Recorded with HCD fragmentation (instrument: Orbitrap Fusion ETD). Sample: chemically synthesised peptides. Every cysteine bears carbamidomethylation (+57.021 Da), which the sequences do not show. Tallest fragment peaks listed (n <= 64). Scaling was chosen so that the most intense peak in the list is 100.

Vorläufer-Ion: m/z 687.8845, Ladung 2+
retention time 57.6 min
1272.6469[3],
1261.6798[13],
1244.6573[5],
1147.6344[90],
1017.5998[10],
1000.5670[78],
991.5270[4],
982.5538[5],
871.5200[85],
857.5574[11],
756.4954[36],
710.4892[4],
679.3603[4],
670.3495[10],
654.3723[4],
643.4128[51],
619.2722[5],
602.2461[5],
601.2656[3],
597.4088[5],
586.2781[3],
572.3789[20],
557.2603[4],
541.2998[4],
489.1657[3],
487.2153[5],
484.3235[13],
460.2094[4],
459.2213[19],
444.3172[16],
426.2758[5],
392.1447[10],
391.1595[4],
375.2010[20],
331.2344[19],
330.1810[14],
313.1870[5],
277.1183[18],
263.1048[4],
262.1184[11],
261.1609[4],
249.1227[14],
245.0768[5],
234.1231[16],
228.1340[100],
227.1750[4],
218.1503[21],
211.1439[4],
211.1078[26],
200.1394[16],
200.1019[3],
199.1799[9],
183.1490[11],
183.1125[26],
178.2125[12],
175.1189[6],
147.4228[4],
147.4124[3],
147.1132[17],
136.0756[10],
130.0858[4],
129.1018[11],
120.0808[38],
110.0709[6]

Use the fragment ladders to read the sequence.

From precursor m/z 687.8845 and charge 2+, the neutral mass comes to 1373.754 Da.

y-ion series, C-terminus onward, starting at 19.018 (water plus a proton):
y1 147.1132: +128.0954 = K
y2 218.1503: +71.0371 = A
y3 331.2344: +113.0841 = L/I
y4 444.3172: +113.0828 = L/I
y5 572.3789: +128.0617 = Q
y6 643.4128: +71.0339 = A
y7 756.4954: +113.0826 = L/I
y8 871.5200: +115.0246 = D
y9 1000.5670: +129.0470 = E
y10 1147.6344: +147.0674 = F
y11 1261.6798: +114.0454 = N
Taking the last y ion from MH+ leaves 113.08 = L/I

b series, N-terminal residue first, counted from a proton (1.007):
b2 228.1340: +227.1267 = tentatively A + R, or L/I + N, or Q + V, order unknown
b3 375.2010: +147.0670 = F
b5 619.2722: +244.0712 = tentatively D + E, or M(+15.99) + P, order unknown

This spectrum was matched to LNFEDLAQLLAK, which has a computed mass of 1373.755 Da. The steps do not tell L from I, so the letters chosen there are not shown by the ladders.

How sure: 99%
Assignments: 228.1340 [b2+], 1147.6344 [y10+], 871.5200 [y8+], 1000.5670 [y9+], 643.4128 [y6+], 120.0808 [imm. F], 756.4954 [y7+], 211.1078 [b2-NH3+], 218.1503 [y2+], 375.2010 [b3+], 572.3789 [y5+], 331.2344 [y3+], 277.1183 [int(FE)], 147.1132 [y1+], 200.1394 [a2+], 234.1231 [int(NF-CO)], 444.3172 [y4+], 249.1227 [int(FE-CO)], 1261.6798 [y11+], 129.1018 [y1-H2O+], 262.1184 [int(NF)], 392.1447 [int(FED)], 199.1799 [int(LL-CO)], 313.1870 [int(LAQ)], 602.2461 [b5-NH3+], 982.5538 [y9-H2O+], 1244.6573 [y11-NH3+], 487.2153 [b4-NH3+], 245.0768 [int(ED)], 426.2758 [int(LAQL)], 619.2722 [b5+], 130.0858 [y1-NH3+], 227.1750 [int(LL)], 391.1595 [int(NFE)], 601.2656 [b5-H2O+], 200.1019 [int(AQ)]